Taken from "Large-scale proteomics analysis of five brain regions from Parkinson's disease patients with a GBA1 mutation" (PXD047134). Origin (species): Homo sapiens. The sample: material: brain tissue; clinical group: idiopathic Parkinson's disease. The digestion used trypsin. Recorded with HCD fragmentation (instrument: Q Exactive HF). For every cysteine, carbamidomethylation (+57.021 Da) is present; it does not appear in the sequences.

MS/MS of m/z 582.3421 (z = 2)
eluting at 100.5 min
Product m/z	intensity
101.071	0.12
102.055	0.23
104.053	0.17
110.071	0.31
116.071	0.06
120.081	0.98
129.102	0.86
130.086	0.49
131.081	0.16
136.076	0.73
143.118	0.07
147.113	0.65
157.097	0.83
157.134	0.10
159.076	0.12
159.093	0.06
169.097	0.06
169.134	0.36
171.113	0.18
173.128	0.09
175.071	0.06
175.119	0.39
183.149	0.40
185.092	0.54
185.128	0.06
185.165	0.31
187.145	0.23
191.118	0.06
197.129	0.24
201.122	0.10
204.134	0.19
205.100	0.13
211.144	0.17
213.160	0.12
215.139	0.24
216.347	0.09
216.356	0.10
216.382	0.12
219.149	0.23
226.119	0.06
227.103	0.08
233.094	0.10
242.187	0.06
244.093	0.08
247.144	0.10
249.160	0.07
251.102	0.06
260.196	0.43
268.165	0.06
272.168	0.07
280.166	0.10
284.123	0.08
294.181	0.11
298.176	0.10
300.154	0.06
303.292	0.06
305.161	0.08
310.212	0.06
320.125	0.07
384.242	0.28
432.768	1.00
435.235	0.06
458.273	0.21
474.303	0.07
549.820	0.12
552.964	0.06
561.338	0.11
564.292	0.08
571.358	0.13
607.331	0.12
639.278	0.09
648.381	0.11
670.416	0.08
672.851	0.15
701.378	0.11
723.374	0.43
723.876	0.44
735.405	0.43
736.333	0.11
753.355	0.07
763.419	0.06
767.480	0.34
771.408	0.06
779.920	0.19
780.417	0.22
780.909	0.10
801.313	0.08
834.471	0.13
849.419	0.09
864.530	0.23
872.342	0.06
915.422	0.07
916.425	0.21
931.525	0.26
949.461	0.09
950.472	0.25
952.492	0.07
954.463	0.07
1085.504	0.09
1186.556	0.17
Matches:
1) LGEPPVLPVSR: 0.99
Mods: none
Error: -1.2 ppm
Backbone bonds with an ion: 6 of 10
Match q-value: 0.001
From protein: Protein phosphatase 1 regulatory subunit 29 (ELFN2, Q5R3F8)
Protein positions: 459-469
Assignments: 175.119 = y1+ +R, 458.273 = y4+ +PVS, 571.358 = y5+ +L, 767.480 = y7+ +PV, 384.242 = y7++, 864.530 = y8+ +P, 432.768 = y8++, 171.113 = b2+ +LG, 300.154 = b3+ +E, 143.118 = a2+, 102.055 = immonium E
Probable co-eluting peptide: SAYSSYSAPVSSSLSVR, 3+, precursor 583.29. Ions: 159.076 = b2+, 474.303 = y4+, 561.338 = y5+, 834.471 = y8+, 931.525 = y9+